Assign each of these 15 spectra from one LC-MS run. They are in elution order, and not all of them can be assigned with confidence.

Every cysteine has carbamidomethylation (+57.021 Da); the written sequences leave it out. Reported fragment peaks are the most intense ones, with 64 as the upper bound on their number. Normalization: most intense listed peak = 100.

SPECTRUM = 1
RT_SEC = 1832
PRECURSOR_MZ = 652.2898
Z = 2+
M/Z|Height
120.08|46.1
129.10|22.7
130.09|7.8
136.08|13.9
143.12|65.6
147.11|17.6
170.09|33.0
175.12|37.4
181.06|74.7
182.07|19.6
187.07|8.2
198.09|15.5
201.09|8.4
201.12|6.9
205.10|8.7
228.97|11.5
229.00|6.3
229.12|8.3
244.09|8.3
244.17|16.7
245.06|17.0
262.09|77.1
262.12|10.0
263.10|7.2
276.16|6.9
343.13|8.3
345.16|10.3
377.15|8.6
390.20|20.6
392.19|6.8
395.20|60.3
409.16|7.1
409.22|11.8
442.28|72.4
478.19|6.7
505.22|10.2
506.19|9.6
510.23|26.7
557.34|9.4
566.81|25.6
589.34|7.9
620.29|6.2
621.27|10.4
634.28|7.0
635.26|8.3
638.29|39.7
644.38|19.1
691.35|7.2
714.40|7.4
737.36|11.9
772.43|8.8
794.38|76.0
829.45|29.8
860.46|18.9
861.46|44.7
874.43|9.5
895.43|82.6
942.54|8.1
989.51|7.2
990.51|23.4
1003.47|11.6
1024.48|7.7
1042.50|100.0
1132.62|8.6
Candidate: NM(ox)FTGVQN(deam)GYR 99%
Interpreted peaks: immonium F (120.08); immonium Y (136.08); y1 (175.12); b2-CH4SO (198.09); int(QN(deam)) (244.09); b2-NH3 (245.06); b2 (262.09); b3-CH4SO (345.16); y3 (395.20); b3 (409.16); y4 (510.23); prec-CH4SO^2 (620.29); y5-NH3 (621.27); y5 (638.29); y6 (737.36); y7 (794.38); y8 (895.43); y9-H2O (1024.48); y9 (1042.50)

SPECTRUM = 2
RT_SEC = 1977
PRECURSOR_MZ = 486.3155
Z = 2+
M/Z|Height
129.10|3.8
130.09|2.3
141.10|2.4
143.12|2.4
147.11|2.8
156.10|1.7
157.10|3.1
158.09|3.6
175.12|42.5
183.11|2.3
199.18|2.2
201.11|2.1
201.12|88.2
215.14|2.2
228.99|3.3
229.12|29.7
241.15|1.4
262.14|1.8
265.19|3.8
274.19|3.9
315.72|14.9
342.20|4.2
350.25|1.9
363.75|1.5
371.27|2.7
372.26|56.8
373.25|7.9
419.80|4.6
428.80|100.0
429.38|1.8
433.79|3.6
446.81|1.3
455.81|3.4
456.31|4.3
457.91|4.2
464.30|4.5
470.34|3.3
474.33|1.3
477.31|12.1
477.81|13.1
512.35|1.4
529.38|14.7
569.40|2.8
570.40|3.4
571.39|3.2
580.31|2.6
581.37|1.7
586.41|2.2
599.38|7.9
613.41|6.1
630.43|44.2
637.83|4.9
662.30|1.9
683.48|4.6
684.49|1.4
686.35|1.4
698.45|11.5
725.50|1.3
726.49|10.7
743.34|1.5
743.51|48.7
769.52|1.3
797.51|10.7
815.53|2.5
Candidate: DILTK(me)IVR 90%
Interpreted peaks: y1-NH3 (158.09); y1 (175.12); a2 (201.12); int(LT) (215.14); b2 (229.12); y4^2 (265.19); y2 (274.19); y5^2 (315.72); b3 (342.20); y6^2 (372.26); y7-H2O^2 (419.80); y7^2 (428.80); int(ILTK(me)) (470.34); prec-H2O^2 (477.31); prec-NH3^2 (477.81); y4-NH3 (512.35); y4 (529.38); y5-NH3 (613.41); y5 (630.43); b6 (698.45); y6-H2O (725.50); y6-NH3 (726.49); y6 (743.51); a7 (769.52); b7 (797.51)

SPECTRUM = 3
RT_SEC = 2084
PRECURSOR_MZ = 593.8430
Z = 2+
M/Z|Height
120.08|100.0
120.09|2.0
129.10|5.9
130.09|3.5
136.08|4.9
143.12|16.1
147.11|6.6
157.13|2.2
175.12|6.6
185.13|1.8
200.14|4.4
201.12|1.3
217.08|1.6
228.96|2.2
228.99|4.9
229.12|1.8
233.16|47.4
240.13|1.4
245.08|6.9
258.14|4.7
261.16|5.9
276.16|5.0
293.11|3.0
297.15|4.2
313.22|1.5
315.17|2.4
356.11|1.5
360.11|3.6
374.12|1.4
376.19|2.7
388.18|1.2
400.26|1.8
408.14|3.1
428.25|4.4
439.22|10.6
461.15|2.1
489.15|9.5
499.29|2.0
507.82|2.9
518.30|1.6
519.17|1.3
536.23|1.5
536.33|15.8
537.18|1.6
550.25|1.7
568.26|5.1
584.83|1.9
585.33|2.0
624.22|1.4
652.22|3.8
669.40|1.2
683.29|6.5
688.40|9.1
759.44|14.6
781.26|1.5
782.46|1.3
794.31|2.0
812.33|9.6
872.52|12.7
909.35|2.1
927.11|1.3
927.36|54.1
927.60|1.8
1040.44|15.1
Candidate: unknown

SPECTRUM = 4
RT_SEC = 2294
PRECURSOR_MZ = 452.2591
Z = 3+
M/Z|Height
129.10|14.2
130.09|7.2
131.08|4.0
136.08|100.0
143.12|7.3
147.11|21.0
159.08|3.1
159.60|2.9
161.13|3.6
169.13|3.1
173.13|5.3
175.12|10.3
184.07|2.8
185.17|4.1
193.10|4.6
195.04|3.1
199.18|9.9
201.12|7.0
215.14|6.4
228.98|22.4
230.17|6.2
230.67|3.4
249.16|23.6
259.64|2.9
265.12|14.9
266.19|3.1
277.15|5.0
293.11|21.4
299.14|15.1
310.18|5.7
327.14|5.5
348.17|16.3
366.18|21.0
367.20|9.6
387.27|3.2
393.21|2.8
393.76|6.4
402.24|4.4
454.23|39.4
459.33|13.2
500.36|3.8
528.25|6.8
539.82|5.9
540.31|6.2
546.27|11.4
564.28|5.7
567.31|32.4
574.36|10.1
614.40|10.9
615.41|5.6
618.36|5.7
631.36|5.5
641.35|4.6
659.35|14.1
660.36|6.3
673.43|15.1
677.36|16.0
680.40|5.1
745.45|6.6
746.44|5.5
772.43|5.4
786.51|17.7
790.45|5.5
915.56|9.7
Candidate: LYYEIVDGK(me)IK 85% / something else 15%
Interpreted peaks: y1-H2O (129.10); y1-NH3 (130.09); immonium Y (136.08); y1 (147.11); y4^2 (230.17); y4^2 iso1 (230.67); a2 (249.16); b2 (277.15); y7^2 (393.76); y4 (459.33); y9^2 (539.82); y9^2 iso1 (540.31); y5 (574.36); y6 (673.43); y7 (786.51); y8 (915.56)

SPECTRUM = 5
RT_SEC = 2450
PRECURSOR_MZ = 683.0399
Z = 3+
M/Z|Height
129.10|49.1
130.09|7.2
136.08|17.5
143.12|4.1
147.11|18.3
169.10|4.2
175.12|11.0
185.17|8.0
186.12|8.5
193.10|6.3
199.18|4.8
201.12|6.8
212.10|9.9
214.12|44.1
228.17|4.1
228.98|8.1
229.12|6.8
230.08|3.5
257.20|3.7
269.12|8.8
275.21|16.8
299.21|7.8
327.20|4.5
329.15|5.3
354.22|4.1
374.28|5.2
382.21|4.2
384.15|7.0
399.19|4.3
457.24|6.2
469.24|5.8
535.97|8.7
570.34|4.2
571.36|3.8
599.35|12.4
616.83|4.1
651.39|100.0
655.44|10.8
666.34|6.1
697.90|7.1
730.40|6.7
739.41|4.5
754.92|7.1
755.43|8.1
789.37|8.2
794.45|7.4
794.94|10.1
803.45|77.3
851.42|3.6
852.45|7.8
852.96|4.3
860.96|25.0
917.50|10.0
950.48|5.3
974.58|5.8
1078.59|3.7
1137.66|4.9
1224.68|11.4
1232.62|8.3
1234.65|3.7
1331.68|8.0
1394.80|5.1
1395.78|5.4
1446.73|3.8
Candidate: GGVIDPNGLSYSK(me)LEEVKK 50% / GGVIDPNGLSYSKLE(me)EVKK 15% / GGVIDPNGLSYSKLEE(me)VKK 15% / something else 20%
The peaks do not settle the modification site.
Interpreted peaks for the leading candidate: y1-H2O (129.10); y1-NH3 (130.09); immonium Y (136.08); y1 (147.11); a3 (186.12); int(LS) (201.12); int(PN) (212.10); b3 (214.12); int(VK) (228.17); int(ID) (229.12); y2-H2O (257.20); int(PNG) (269.12); y2 (275.21); a4 (299.21); b4 (327.20); y3 (374.28); int(PNGL) (382.21); int(DPNG) (384.15); y12^2 (697.90); y13^2 (754.92); y13^2 iso1 (755.43); y14-H2O^2 (794.45); y14-NH3^2 (794.94); y14^2 (803.45); y15-NH3^2 (852.45); y15^2 (860.96); y16^2 (917.50); y8 (974.58); y9 (1137.66); y10 (1224.68); y12 (1394.80)

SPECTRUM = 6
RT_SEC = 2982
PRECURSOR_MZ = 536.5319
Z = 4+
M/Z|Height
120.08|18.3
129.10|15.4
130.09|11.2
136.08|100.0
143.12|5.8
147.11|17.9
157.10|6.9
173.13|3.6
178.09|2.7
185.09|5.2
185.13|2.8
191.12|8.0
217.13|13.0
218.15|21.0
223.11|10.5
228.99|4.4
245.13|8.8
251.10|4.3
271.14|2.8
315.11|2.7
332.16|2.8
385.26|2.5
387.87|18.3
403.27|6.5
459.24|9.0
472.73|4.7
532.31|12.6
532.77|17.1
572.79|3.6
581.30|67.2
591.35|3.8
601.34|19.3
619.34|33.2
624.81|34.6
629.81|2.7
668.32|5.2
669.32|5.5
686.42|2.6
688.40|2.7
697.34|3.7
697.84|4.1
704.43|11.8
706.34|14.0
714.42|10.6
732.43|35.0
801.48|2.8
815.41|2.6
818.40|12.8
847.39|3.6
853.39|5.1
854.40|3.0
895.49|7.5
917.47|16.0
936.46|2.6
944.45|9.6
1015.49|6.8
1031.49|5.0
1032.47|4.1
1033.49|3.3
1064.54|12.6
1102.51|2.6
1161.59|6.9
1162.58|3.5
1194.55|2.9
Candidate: K(me)FLESLYSPFVGREEEAK 90%
Interpreted peaks: immonium F (120.08); y1-H2O (129.10); y1-NH3 (130.09); immonium Y (136.08); y1 (147.11); int(VG) (157.10); int(SP) (185.09); int(PF-CO) (217.13); y2 (218.15); int(YS-CO) (223.11); int(PF) (245.13); int(YS) (251.10); int(SPF) (332.16); b3-H2O (385.26); y10^3 (387.87); b3 (403.27); y8^2 (459.24); b4 (532.31); y9^2 (532.77); y10-NH3^2 (572.79); y10^2 (581.30); a5 (591.35); b5-H2O (601.34); b5 (619.34); y11^2 (624.81); y12-H2O^2 (697.34); y12-H2O^2 iso1 (697.84); a6 (704.43); y12^2 (706.34); b6-H2O (714.42); b6 (732.43); y7 (818.40); b7 (895.49); y8 (917.47); y9 (1064.54); y10 (1161.59)

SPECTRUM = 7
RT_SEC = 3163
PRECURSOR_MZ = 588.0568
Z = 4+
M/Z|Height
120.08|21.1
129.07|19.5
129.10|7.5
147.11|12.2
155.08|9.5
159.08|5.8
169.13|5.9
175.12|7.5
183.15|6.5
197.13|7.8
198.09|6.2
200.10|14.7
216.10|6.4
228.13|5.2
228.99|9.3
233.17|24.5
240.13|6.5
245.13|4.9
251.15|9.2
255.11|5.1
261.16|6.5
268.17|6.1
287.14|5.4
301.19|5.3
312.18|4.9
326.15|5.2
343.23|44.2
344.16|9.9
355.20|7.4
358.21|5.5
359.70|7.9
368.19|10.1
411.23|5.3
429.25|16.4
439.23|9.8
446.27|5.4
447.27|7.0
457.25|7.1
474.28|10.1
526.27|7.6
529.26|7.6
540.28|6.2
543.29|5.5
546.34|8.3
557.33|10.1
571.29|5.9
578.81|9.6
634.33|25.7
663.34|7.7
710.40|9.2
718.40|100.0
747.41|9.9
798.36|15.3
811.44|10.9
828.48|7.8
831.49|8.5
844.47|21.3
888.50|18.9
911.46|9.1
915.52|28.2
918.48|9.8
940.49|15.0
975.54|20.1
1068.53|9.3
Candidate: GDKVEPGDILGVVQ(deam)ETGLVEHR via the M+1 peak 90%
Interpreted peaks: y1 (175.12); y2 (312.18); y9-H2O^2 (526.27); b5 (529.26); y4 (540.28); y11^2 (634.33); y6 (710.40); b8 (798.36); y7 (811.44); b9 (911.46); y8 (940.49)

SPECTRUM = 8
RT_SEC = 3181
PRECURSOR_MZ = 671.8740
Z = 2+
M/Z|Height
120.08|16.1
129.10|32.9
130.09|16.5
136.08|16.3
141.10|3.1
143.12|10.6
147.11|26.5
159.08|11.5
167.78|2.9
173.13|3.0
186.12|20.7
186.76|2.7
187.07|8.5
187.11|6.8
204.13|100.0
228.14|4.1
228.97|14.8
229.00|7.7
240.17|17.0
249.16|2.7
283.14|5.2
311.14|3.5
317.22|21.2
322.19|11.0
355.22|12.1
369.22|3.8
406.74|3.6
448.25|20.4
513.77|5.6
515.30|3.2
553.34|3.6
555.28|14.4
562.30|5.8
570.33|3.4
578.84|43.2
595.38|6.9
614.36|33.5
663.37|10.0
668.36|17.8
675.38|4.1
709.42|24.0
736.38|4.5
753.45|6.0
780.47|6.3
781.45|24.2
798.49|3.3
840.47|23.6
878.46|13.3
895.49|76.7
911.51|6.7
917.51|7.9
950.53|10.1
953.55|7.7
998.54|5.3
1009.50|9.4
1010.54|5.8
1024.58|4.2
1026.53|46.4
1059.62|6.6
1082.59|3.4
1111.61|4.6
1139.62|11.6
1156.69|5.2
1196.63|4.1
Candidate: DAPK(me)ELLNMIGK 90%
Interpreted peaks: y1-H2O (129.10); y1-NH3 (130.09); y1 (147.11); a2 (159.08); y2-H2O (186.12); b2 (187.07); y2-NH3 (187.11); y2 (204.13); int(LN) (228.14); int(PK(me)) (240.17); y3 (317.22); b8^2 (448.25); b9^2 (513.77); b5 (555.28); y5 (562.30); y10-NH3^2 (570.33); y10^2 (578.84); int(PK(me)ELL) (595.38); y11^2 (614.36); prec-NH3^2 (663.37); b6 (668.36); int(PK(me)ELLN) (709.42); a7 (753.45); b7 (781.45); b8-NH3 (878.46); b8 (895.49); y8 (917.51); a9 (998.54); b9-NH3 (1009.50); b9 (1026.53); y9 (1059.62); b10 (1139.62); y10 (1156.69); b11 (1196.63)

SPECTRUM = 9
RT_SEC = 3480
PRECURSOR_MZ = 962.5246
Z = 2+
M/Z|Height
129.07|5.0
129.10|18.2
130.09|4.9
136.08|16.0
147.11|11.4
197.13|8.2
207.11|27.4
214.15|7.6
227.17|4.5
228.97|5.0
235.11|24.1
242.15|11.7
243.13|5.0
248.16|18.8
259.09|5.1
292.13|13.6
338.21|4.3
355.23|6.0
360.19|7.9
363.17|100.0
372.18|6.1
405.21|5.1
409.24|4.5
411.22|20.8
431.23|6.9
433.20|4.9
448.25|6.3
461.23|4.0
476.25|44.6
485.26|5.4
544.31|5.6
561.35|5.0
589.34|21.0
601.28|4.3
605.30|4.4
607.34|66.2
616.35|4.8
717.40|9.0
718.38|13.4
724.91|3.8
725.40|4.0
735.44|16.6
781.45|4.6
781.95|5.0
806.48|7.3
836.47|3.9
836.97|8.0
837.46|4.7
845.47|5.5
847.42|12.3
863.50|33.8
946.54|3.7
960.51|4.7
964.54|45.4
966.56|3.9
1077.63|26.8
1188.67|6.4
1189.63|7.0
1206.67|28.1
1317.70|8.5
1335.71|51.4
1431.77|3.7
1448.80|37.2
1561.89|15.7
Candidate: no confident match

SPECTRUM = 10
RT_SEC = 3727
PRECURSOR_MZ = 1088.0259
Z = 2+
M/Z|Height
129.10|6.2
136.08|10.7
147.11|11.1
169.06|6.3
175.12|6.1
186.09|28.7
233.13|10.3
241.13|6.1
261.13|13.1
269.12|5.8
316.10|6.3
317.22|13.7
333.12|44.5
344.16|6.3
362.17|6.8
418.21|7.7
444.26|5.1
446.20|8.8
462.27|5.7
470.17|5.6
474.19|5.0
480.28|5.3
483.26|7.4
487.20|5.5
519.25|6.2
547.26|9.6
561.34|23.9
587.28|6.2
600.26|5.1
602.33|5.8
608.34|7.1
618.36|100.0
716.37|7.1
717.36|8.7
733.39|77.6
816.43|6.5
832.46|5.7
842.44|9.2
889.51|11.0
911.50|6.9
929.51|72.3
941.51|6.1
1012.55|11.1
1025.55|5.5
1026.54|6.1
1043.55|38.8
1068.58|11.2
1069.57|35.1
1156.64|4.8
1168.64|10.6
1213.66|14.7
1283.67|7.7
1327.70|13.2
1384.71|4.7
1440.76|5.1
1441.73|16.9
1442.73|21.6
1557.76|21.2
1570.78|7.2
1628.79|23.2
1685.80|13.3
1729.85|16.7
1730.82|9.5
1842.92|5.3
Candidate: GQM(ox)LTADDNGINPVN(deam)GPFGIK 99%
Interpreted peaks: y1-H2O (129.10); y1 (147.11); b2-NH3 (169.06); b2 (186.09); int(M(ox)L-CO) (233.13); int(M(ox)L) (261.13); b3-CH4SO (269.12); b3-NH3 (316.10); y3 (317.22); b3 (333.12); int(M(ox)LT-H2O) (344.16); int(M(ox)LT) (362.17); a4 (418.21); b4 (446.20); b5-CH4SO (483.26); b5 (547.26); y5 (561.34); y6 (618.36); y7 (733.39); y8 (832.46); y9 (929.51); y10-NH3 (1026.54); y10 (1043.55); y11 (1156.64); y12 (1213.66); y13 (1327.70); y14 (1442.73); y15 (1557.76); y16 (1628.79); y17 (1729.85); y18 (1842.92)

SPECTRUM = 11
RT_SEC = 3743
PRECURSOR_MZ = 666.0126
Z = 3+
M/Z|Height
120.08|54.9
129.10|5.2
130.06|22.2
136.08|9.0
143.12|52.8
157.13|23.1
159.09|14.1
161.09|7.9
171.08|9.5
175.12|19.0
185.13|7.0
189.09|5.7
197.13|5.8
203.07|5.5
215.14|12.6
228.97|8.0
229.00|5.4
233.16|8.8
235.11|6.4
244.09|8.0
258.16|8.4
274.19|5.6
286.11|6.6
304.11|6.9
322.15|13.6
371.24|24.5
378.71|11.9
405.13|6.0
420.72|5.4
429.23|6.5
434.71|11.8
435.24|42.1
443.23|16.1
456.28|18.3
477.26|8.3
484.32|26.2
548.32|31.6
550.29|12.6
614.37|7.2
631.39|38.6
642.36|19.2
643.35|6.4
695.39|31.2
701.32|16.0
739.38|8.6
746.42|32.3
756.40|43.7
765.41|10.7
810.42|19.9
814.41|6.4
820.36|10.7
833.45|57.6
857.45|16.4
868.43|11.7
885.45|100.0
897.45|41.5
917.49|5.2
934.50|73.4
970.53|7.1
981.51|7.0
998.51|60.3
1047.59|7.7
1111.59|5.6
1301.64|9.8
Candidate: ALK(me)EWNELTSDFIIM(ox)R 65% / ALKE(me)WNELTSDFIIM(ox)R 20%
The peaks do not settle the modification site.
Interpreted peaks for the leading candidate: immonium F (120.08); a2 (157.13); immonium W (159.09); int(TS-CO) (161.09); int(TS-H2O) (171.08); y1 (175.12); b2 (185.13); int(TS) (189.09); int(LT-H2O) (197.13); int(SD) (203.07); int(LT) (215.14); int(NE) (244.09); y2-CH4SO (258.16); int(TSD-H2O) (286.11); int(TSD) (304.11); y2 (322.15); y3-CH4SO (371.24); b6^2 (378.71); b7-NH3^2 (434.71); y3 (435.24); b7^2 (443.23); b4 (456.28); y4-CH4SO (484.32); y4 (548.32); b9^2 (550.29); a5 (614.37); y5-CH4SO (631.39); b5 (642.36); y5 (695.39); b6-NH3 (739.38); y6-CH4SO (746.42); b6 (756.40); y6 (810.42); y7-CH4SO (833.45); a7 (857.45); b7 (885.45); y7 (897.45); y8-CH4SO (934.50); b8-NH3 (981.51); y8 (998.51); y9-CH4SO (1047.59); y9 (1111.59); b11 (1301.64)

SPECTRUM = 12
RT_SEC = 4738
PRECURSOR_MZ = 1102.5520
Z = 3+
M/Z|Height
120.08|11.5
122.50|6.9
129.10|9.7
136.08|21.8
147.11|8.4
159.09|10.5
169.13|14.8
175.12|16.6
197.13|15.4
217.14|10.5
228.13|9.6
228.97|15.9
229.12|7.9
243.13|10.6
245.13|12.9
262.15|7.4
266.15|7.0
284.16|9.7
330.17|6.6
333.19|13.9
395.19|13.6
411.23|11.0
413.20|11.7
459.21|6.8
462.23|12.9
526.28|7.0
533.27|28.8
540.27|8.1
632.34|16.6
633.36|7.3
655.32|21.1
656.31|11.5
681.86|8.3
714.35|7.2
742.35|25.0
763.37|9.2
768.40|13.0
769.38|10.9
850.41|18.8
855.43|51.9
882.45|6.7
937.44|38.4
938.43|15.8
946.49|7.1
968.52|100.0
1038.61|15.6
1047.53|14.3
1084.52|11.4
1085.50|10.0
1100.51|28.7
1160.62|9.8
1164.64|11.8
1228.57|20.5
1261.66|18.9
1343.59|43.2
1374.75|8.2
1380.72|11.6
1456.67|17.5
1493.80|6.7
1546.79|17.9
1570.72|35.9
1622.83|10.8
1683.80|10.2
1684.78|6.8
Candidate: no reliable match

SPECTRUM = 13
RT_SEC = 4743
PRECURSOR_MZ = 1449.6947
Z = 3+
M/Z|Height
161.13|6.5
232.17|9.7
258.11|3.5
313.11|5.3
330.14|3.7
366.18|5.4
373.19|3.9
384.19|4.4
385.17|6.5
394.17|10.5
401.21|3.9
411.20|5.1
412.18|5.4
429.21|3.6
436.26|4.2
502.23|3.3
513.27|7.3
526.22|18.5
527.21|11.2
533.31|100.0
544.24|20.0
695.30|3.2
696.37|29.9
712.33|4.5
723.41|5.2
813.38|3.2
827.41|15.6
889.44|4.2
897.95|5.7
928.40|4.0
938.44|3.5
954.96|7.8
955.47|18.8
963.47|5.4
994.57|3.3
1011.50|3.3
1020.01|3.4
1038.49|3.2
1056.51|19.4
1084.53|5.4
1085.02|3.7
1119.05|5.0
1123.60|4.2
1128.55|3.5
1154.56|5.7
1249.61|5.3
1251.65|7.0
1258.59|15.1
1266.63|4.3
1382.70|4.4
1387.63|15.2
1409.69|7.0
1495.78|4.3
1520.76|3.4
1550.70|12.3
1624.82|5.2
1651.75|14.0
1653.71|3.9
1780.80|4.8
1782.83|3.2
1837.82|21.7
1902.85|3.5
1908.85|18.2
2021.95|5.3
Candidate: none found

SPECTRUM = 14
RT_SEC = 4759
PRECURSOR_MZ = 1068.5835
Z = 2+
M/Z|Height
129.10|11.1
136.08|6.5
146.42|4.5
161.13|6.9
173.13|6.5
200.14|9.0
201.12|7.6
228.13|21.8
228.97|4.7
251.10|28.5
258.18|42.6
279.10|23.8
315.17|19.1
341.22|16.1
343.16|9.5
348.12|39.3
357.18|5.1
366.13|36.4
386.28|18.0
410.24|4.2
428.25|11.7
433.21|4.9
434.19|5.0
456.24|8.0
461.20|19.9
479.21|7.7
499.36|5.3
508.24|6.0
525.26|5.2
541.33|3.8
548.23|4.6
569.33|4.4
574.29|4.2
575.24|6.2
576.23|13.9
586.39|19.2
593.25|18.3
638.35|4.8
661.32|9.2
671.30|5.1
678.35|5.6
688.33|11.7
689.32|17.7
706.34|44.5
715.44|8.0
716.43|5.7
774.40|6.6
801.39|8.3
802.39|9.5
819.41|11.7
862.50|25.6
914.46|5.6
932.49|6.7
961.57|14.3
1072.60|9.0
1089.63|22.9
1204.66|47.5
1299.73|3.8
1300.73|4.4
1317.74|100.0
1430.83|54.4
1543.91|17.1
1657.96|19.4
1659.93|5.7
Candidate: no reliable match

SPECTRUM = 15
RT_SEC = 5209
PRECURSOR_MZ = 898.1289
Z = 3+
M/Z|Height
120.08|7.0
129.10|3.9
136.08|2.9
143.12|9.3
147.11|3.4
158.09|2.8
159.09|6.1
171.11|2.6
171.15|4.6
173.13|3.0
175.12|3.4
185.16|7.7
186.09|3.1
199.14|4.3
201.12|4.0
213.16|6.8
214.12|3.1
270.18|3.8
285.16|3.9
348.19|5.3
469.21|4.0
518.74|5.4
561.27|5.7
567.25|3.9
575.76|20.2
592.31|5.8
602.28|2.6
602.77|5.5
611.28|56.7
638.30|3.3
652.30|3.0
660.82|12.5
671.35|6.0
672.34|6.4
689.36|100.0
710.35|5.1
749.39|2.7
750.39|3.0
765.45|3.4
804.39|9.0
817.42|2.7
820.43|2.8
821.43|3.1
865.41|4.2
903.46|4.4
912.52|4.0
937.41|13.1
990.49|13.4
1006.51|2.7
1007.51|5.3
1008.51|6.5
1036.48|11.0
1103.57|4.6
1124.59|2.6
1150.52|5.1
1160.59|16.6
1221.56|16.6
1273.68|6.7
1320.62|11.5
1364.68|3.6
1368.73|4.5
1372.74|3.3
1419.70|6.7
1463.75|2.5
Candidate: DSMAK(me)FNEVNAVVLGISVDPPFSNK 35% / D(me)SMAKFNEVNAVVLGISVDPPFSNK 20% / DSMAK(me)FNEVNAVVIGISVDPPFSNK 15% / DSMAKFNE(me)VNAVVLGISVDPPFSNK 10% / something else 20%
Interpreted peaks for the leading candidate: immonium F (120.08); y1-H2O (129.10); int(AV-CO) (143.12); y1 (147.11); int(NA-CO) (158.09); int(AV) (171.11); int(VV-CO) (171.15); int(IS-CO) (173.13); int(VL-CO) (185.16); int(NA) (186.09); int(VV) (199.14); int(IS) (201.12); int(VL) (213.16); int(VN) (214.12); int(AVV) (270.18); int(VNA) (285.16); y3 (348.19); b8^2 (469.21); b9^2 (518.74); b10-NH3^2 (567.25); b10^2 (575.76); y5 (592.31); b11-H2O^2 (602.28); b11-NH3^2 (602.77); b11^2 (611.28); b12-NH3^2 (652.30); b12^2 (660.82); y6-H2O (671.35); y6-NH3 (672.34); y6 (689.36); b13^2 (710.35); y7 (804.39); y16-NH3^2 (820.43); y8 (903.46); b8 (937.41); y9 (990.49); b9 (1036.48); y10 (1103.57); b10 (1150.52); y11 (1160.59); b11 (1221.56); y12 (1273.68); b12 (1320.62); y13 (1372.74); b13 (1419.70)

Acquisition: The sample was digested using trypsin. The mass spectrometer used was Orbitrap Exploris 480, with HCD as the fragmentation method.